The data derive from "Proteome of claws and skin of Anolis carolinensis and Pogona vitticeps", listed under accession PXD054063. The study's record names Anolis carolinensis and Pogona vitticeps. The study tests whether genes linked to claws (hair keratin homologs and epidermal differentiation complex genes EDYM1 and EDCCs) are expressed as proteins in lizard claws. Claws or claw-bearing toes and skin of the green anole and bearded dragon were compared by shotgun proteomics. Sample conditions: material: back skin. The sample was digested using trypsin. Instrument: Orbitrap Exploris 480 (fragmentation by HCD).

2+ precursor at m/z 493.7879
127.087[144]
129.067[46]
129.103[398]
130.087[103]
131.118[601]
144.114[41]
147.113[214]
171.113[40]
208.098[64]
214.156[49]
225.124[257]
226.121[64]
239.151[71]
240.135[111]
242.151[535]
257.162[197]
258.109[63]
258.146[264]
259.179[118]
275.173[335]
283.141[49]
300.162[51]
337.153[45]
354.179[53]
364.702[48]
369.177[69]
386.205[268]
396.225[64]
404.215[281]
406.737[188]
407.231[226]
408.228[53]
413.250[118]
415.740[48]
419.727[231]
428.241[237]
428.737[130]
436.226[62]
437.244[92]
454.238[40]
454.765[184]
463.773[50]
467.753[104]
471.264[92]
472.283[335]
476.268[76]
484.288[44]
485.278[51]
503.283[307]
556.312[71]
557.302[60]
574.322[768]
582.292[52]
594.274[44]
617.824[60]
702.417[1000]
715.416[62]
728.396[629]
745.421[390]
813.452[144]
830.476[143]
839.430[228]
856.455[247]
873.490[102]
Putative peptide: IQK[+43.0058]AVEQK
Conf.: 90%
Competing matches: none close
PTMs: carbamylation on K3 | Elemental formula: C42H75N13O14 | Monoisotopic mass: 985.5556 Da | Bond coverage: 7 of 7 | Protein: Beta-enolase (ENO3, A0ABM5EJR9) | Protein's organism: Pogona vitticeps | Neutral mass: 985.561 Da | Order taken from the database: none
Labelled peaks:
129.103  y1-H2O
130.087  y1-NH3
147.113  y1
171.113  internal-AV
214.156  a2
225.124  b2-NH3
242.151  b2
257.162  y2-H2O
258.109  internal-EQ
258.146  y2-NH3
275.173  y2
364.702  y6-NH3++
386.205  y3-H2O
396.225  b3-NH3
404.215  y3
413.250  b3
428.241  y7-H2O++
437.244  y7++
484.288  b4
485.278  prec-NH3++
503.283  y4
556.312  y5-H2O
574.322  y5
728.396  y6-NH3
745.421  y6
856.455  y7-NH3
873.490  y7